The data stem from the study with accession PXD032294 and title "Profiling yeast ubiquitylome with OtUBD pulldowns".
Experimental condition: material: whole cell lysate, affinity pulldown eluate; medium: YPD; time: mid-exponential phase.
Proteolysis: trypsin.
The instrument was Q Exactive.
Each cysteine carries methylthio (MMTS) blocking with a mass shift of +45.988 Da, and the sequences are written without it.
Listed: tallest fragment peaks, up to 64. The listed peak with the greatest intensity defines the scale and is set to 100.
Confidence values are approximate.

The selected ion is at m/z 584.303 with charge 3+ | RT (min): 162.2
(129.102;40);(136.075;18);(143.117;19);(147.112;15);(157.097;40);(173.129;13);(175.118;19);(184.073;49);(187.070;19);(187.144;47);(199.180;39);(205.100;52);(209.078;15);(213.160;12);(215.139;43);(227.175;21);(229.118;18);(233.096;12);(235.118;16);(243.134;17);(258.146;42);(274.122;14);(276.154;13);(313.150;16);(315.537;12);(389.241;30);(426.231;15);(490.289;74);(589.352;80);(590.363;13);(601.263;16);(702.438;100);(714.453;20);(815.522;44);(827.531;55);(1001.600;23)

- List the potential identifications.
  1. TMLDASMGEILVTLEK - 0.99

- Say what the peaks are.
  y1 147.11; y2 276.15; y3 389.24; y4 490.29; y5 589.35; y6 702.44; y7 815.52; y9 1001.60; b2 233.10; y1-H2O 129.10; y2-H2O 258.15; b6-H2O 601.26; a2 205.10; DA internal 187.07; TL-CO internal 187.14; IL-CO internal 199.18; LV internal 213.16; TL internal 215.14; IL internal 227.18; LD internal 229.12; EI internal 243.13

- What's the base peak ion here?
  The ion y6 gives the peak at m/z 702.438; it corresponds to the last 6 residues (LVTLEK), charge 1+.

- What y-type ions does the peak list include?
  y1, y2, y3, y4, y5, y6, y7 and y9.

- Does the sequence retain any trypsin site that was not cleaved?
  Zero missed sites.